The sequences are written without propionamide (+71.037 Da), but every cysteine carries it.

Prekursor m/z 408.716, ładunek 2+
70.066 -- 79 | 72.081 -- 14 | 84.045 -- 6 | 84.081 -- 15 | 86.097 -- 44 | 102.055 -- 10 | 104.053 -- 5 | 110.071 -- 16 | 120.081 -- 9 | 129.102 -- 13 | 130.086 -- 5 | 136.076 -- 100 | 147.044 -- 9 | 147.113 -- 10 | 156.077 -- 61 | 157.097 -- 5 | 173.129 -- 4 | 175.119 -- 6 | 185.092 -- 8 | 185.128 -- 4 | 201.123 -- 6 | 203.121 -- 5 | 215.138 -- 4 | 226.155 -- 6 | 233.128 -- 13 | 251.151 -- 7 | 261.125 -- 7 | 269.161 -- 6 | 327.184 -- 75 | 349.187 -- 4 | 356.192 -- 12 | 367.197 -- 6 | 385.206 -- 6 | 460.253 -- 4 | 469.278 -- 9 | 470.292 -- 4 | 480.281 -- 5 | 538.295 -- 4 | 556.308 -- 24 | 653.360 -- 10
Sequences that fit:
  YPSLSLH 50%
  YPSLSIH 50%
Measured neutral mass: 815.417 Da
Peak labels (first sequence):
70.066 -- 79 (P immonium) | 72.081 -- 14 (unknown) | 84.045 -- 6 (unknown) | 84.081 -- 15 (unknown) | 86.097 -- 44 (L/I immonium) | 102.055 -- 10 (unknown) | 104.053 -- 5 (unknown) | 110.071 -- 16 (H immonium) | 120.081 -- 9 (unknown) | 129.102 -- 13 (unknown) | 130.086 -- 5 (unknown) | 136.076 -- 100 (Y immonium) | 147.044 -- 9 (unknown) | 147.113 -- 10 (unknown) | 156.077 -- 61 (y1) | 157.097 -- 5 (int(PS-CO)) | 173.129 -- 4 (int(SL-CO)) | 175.119 -- 6 (unknown) | 185.092 -- 8 (int(PS)) | 185.128 -- 4 (unknown) | 201.123 -- 6 (int(SL)) | 203.121 -- 5 (unknown) | 215.138 -- 4 (unknown) | 226.155 -- 6 (unknown) | 233.128 -- 13 (a2) | 251.151 -- 7 (y2-H2O) | 261.125 -- 7 (b2) | 269.161 -- 6 (y2) | 327.184 -- 75 (y6²⁺) | 349.187 -- 4 (unknown) | 356.192 -- 12 (y3) | 367.197 -- 6 (unknown) | 385.206 -- 6 (int(PSLS)) | 460.253 -- 4 (unknown) | 469.278 -- 9 (y4) | 470.292 -- 4 (unknown) | 480.281 -- 5 (unknown) | 538.295 -- 4 (y5-H2O) | 556.308 -- 24 (y5) | 653.360 -- 10 (y6)

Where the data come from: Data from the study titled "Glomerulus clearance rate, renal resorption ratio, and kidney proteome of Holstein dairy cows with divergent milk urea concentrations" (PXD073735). Species: Bos taurus. Sample conditions: strain: German Holstein; material: kidney cortex and medulla; medium: total mixed ration, 15% crude protein. The digesting enzyme was trypsin. Instrument: Q Exactive HF.